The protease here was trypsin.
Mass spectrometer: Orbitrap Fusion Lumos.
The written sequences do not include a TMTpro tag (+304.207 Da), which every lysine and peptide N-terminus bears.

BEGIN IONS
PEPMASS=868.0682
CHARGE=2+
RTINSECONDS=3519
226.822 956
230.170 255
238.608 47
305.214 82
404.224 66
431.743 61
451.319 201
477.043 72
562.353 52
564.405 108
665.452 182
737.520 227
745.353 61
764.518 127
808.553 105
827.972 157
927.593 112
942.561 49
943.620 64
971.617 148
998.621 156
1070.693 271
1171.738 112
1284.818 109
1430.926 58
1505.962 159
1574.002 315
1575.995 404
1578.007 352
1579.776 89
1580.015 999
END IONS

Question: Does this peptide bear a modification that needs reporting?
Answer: No, there is none to report.

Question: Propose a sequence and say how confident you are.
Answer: KAYVTLK, probability 99%

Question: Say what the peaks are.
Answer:
451.319  y1
564.405  y2
665.452  y3
764.518  y4
927.593  y5
998.621  y6
737.520  b1
808.553  b2
971.617  b3
1070.693  b4
1171.738  b5
1284.818  b6
943.620  a3
305.214  whole tag